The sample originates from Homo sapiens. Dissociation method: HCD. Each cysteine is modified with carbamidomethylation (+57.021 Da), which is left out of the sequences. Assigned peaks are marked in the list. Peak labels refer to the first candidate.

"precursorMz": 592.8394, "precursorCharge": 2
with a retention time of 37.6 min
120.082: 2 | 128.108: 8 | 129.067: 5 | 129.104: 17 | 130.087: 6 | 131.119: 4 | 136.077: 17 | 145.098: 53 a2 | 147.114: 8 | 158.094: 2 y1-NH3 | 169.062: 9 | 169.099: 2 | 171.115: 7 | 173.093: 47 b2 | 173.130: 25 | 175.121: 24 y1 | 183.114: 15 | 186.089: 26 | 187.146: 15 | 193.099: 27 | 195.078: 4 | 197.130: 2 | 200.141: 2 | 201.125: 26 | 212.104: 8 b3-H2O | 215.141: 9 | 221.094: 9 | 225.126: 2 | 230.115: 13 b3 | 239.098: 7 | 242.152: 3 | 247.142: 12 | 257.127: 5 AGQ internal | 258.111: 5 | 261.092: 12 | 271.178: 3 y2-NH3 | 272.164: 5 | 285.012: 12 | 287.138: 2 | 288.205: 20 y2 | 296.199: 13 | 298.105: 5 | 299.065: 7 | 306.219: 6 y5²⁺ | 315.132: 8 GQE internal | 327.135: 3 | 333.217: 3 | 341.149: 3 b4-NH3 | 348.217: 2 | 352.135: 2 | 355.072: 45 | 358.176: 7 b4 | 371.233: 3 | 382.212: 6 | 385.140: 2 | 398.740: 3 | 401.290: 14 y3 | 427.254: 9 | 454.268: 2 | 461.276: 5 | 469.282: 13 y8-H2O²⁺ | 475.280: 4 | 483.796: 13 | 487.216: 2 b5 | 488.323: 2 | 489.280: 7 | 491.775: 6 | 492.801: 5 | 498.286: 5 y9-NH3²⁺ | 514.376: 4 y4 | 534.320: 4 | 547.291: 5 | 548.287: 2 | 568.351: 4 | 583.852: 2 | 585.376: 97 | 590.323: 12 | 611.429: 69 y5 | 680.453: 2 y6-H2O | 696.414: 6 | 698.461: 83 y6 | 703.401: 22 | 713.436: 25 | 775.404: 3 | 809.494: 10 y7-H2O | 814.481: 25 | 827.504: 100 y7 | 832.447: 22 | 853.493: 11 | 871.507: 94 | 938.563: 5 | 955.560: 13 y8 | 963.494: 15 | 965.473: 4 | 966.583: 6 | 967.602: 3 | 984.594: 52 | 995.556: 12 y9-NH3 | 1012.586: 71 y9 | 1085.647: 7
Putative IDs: {"TAGQESPIILR": "99%"}
Modified residues: none | Calculated monoisotopic mass: 1183.6561 Da | Precursor mass error: +6.9 ppm | Share of listed intensity explained: 40% | Taxon: Homo sapiens | Precursor neutral mass: 1183.664 Da | Order not shown by the fragments: T1-A2